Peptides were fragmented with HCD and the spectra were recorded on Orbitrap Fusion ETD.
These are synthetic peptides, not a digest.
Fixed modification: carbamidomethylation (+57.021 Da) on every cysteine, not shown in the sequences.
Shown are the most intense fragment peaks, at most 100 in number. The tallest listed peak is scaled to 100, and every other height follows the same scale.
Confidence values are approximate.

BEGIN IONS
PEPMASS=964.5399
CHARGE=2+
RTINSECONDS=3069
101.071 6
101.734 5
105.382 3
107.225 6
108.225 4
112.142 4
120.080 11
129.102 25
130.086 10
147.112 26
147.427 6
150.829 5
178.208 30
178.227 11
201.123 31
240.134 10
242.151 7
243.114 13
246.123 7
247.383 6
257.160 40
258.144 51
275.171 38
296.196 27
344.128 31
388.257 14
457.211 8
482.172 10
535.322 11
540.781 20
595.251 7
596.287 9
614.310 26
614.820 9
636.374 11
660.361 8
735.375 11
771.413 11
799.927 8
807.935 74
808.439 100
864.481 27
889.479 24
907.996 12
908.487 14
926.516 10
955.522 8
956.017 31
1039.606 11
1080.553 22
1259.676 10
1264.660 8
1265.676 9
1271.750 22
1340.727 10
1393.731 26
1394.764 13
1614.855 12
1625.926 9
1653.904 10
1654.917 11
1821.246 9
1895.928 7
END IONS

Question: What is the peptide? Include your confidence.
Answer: LSLPMDIRLPQEFLQK
Reliability: almost certain, 99%

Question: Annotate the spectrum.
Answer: {"147.112": "y1", "275.171": "y2", "388.257": "y3", "535.322": "y4", "889.479": "y7", "1271.750": "y10", "636.374": "y10^2+", "1614.855": "y13", "807.935": "y13^2+", "864.481": "y14^2+", "907.996": "y15^2+", "201.123": "b2", "926.516": "b8", "1039.606": "b9", "1393.731": "b12", "1653.904": "b14", "129.102": "y1-H2O", "130.086": "y1-NH3", "257.160": "y2-H2O", "258.144": "y2-NH3", "296.196": "b3-H2O", "908.487": "b8-H2O", "1625.926": "a14", "955.522": "prec-H2O^2+", "956.017": "prec-NH3^2+", "242.151": "LQ internal", "344.128": "PMD internal", "457.211": "LPMD internal", "101.071": "immonium Q", "120.080": "immonium F", "808.439": "y13^2+ 13C", "1654.917": "b14 13C"}

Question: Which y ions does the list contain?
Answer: y1, y2, y3, y4, y7, y10, y13, y14 and y15.

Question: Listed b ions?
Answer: b2, b8, b9, b12 and b14.

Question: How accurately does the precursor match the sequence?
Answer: The calculated m/z equals 964.5373; accordingly, the error equals +2.7 ppm.

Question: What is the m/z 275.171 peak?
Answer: The ion y2 accounts for m/z 275.171: the last 2 residues (QK), charge 1+.